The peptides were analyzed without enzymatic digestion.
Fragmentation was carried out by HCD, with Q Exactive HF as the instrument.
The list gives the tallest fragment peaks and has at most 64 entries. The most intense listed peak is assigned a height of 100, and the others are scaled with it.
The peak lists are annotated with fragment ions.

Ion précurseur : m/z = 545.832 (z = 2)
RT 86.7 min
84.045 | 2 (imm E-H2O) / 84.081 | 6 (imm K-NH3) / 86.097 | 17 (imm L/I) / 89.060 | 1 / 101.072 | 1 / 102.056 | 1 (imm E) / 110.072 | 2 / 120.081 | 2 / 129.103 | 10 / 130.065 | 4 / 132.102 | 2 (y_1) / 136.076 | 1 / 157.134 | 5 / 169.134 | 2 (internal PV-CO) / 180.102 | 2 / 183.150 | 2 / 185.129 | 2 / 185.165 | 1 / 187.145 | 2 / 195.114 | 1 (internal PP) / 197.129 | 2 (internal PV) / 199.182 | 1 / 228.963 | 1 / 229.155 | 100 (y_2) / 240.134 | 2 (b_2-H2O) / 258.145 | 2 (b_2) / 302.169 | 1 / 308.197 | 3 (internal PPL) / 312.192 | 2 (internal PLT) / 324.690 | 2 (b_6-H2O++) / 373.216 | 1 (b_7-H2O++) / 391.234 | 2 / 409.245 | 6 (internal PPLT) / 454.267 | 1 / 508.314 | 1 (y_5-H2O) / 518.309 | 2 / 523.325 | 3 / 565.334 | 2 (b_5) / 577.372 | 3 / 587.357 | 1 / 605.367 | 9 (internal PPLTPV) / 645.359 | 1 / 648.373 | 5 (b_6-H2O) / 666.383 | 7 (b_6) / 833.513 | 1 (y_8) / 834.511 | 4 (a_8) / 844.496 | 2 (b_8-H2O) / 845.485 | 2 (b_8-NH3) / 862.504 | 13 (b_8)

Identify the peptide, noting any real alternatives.
KEPPLTPVPL (99%)

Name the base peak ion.
The signal at m/z 229.155 is annotated y_2: the last 2 residues (PL), charge 1+.

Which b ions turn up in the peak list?
b2, b5, b6 and b8.